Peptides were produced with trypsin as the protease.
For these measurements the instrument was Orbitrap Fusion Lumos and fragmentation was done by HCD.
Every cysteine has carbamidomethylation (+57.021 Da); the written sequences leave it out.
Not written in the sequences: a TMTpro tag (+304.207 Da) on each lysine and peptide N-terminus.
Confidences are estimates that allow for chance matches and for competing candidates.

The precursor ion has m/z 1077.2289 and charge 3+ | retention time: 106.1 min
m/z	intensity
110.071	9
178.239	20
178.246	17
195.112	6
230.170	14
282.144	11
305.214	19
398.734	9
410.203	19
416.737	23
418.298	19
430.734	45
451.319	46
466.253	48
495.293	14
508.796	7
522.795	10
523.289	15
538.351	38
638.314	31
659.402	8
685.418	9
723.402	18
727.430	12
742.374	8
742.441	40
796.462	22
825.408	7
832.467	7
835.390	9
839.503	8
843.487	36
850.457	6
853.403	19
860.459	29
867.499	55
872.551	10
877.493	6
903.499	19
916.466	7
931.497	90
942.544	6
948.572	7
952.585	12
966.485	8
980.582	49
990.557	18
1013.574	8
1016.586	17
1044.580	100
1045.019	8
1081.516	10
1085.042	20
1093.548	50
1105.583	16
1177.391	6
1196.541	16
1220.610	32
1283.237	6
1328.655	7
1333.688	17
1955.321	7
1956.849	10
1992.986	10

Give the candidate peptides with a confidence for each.
LM(ox)TGHAIPPSQLDSQIDDFTGFSK
Confidence in the match: 99%

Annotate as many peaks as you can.
110.071 Imm-H
195.112 internal PP
282.144 internal PPS
305.214 tag ion
410.203 internal PPSQ
418.298 b1
430.734 b5^2
451.319 y1
466.253 b6^2
522.795 b7^2
523.289 internal PPSQL
538.351 y2
638.314 internal PPSQLD
659.402 b4-64
685.418 y3
723.402 b4
742.441 y4
796.462 b5-64
832.467 a5
843.487 y5
860.459 b5
867.499 b6-64
903.499 a6
931.497 b6
980.582 b7-64
990.557 y6
1016.586 a7
1044.580 b7
1045.019 y16^2
1085.042 y17-17^2
1093.548 y17^2
1105.583 y7
1220.610 y8
1333.688 y9

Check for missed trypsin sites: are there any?
None present.